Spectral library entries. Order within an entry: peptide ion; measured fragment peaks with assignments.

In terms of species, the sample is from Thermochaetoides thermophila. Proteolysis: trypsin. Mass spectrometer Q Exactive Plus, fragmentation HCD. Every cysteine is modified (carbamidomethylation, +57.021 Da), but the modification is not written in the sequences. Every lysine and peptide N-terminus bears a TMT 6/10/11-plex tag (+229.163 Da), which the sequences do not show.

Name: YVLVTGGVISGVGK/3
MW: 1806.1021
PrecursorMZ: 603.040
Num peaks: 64
120.081 5
173.128 5 internal-VT-28
173.467 13
183.112 5 internal-VT-18
201.123 9 internal-VT
216.097 6 internal-TGG
230.170 27 cleaved tag
240.134 6
288.202 8
338.206 11
344.212 15
376.275 64 y1
387.765 5
391.128 6
394.249 6
407.228 6
417.244 5
422.759 16
425.238 4
429.301 7
433.296 79 y2
436.765 14
457.296 14
460.275 11
464.249 8
475.343 22
489.358 12
492.301 9 b2
493.786 13
532.365 19 y3
589.386 53 y4
590.370 34
594.892 16
605.385 23 b3
607.842 22
631.376 11
658.355 5
658.866 6
672.363 32
676.418 77 y5
704.453 37 b4
717.449 16
721.411 6
721.898 7
722.407 11
746.403 17
749.511 24
778.433 11
779.435 17
789.502 20 y6
805.501 14 b5
830.535 10
859.487 11
862.519 8 b6
862.597 10
866.465 11
919.544 100 b7
976.639 9
990.620 9 a8
1018.612 59 b8
1047.676 9
1048.674 26
1050.685 18
1051.684 21
Confidence in the match: 0.99